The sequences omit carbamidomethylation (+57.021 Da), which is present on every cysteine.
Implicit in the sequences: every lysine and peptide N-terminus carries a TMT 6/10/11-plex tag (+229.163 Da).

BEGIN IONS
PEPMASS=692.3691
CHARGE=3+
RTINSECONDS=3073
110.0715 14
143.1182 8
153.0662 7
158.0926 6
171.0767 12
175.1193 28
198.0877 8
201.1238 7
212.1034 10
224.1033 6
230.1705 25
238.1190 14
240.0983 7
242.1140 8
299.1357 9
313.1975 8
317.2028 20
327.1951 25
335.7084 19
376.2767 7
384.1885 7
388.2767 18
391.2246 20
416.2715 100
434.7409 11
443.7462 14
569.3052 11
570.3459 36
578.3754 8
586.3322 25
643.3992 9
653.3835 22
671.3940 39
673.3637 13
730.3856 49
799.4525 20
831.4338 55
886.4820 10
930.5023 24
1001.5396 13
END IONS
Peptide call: SVPGTQSSTAVTGSPSGGIR
Conf.: very strong
Mods: only the fixed ones | Molecular formula: C83[13C]4H148N25[15N]O32 | Monoisotopic mass: 2074.0858 Da | Precursor mass error: -0.1 ppm | Cleavages seen: 13 of 19 | Precursor neutral mass: 2074.085 Da
Ion assignments:
158.0926 y1-NH3
175.1193 y1
201.1238 internal VT
224.1033 internal GSP-H2O
230.1705 tag ion
242.1140 internal GSP
299.1357 internal PSGG
317.2028 b1
384.1885 internal PGTQ
388.2767 a2
416.2715 b2
569.3052 y6-NH3
570.3459 b4
586.3322 y6
643.3992 a5
653.3835 b5-H2O
671.3940 b5
673.3637 y7
730.3856 y8
799.4525 b6
831.4338 y9
886.4820 b7
930.5023 y10
1001.5396 y11

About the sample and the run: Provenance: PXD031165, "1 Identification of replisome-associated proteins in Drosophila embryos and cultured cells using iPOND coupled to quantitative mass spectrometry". The sample was taken from Drosophila melanogaster. Recorded for this sample: extract: iPOND streptavidin pull-down of EdU-labelled nascent chromatin; multiplexed conditions: EdU pulse and thymidine chase replicates. The enzyme used for digestion was trypsin. Fragmented using HCD.